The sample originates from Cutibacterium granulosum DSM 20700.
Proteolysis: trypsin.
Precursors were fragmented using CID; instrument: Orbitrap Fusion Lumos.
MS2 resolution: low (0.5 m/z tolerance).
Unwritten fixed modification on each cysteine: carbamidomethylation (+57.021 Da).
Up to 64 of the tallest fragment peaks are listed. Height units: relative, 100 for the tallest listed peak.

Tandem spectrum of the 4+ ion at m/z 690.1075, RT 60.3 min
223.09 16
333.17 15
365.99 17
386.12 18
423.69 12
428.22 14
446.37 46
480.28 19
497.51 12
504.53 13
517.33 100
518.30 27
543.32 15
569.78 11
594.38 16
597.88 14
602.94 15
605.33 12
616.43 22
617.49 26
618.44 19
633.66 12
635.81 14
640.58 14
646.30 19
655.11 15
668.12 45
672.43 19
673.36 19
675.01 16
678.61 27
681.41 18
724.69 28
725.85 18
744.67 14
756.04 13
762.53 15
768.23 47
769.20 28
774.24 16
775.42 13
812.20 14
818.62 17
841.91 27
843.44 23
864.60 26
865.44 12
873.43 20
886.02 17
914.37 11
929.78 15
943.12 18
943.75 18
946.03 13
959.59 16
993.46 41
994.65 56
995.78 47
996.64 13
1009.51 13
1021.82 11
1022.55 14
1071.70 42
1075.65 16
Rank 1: SYGDHTIVN[Deamidated]SFSLTVHPGQVVALTGR isolated at M+1
Conf.: 65%
Competing matches: SYGDHTIVN[Deamidated]SFSLTVHPGQ[Deamidated]VVALTGR (15%); SYGDHTIVNSFSLTVHPGQ[Deamidated]VVALTGR isolated at M+1 (5%)
Either deamidation, or the instrument picked a heavier isotope.
Taxon: Cutibacterium granulosum
Ions assigned (best match): 223.09 -> a2, 333.17 -> y3, 446.37 -> y4, 517.33 -> y5, 518.30 -> y5 M+1, 616.43 -> y6, 617.49 -> y12++, 668.12 -> y13++, 724.69 -> y14++, 762.53 -> b14++, 768.23 -> y15++, 812.20 -> b15++, 843.44 -> y8, 873.43 -> b8